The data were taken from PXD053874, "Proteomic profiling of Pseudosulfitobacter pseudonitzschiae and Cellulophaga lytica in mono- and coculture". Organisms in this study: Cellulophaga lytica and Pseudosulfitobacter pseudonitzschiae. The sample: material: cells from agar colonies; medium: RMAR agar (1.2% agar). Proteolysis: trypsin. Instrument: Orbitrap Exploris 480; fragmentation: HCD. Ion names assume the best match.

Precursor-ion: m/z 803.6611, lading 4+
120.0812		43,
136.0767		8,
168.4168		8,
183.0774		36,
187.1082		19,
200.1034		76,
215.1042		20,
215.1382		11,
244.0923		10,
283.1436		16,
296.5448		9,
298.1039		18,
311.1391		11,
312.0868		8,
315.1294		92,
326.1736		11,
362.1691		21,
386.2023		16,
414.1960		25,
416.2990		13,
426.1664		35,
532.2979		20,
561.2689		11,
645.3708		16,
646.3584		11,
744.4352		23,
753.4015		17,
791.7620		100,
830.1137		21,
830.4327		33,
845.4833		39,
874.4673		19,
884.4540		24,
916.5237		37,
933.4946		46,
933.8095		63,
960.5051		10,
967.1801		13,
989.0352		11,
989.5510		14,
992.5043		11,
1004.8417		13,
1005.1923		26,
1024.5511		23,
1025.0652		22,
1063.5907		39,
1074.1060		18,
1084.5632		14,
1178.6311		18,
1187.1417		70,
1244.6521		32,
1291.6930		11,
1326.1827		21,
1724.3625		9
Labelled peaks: 416.30 y(3) | 645.37 y(5) | 744.44 y(6) | 845.48 y(7) | 916.52 y(8) | 1063.59 y(9) | 532.30 y(9)^2 | 1291.69 y(11) | 646.36 y(11)^2 | 753.40 y(13)^2 | 874.47 y(15)^2 | 989.04 y(17)^2 | 1024.55 y(18)^2 | 1074.11 y(19)^2 | 1187.14 y(21)^2 | 791.76 y(21)^3 | 1244.65 y(22)^2 | 830.11 y(22)^3 | 1326.18 y(23)^2 | 884.45 y(23)^3 | 933.49 y(24)^3 | 1004.84 y(26)^3 | 200.10 b(2) | 315.13 b(3) | 414.20 b(4) | 561.27 b(5) | 1178.63 y(21)-17^2 | 183.08 b(2)-17 | 298.10 b(3)-17 | 386.20 a(4) | 187.11 int DV-28 | 215.10 int DV | 244.09 int QD | 283.14 int FY-28 | 311.14 int FY | 326.17 int PEV | 362.17 int DVF | 426.17 int FYD | 120.08 Imm-F | 136.08 Imm-Y
Possible sequences:
1. AQDVFYDPEVATKEIVDEVFATVNDRIK | 99%
Modified residues: none; Molecular formula: C144H223N35O48; Explained intensity: 82%; Bonds covered: 18 of 27; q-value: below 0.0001; Species: Cellulophaga lytica; Residues whose order the peaks leave open: A1-Q2, P8-E9, T12-K13, E14-I15, V16-D17, E18-V19, N24-D25, R26-K28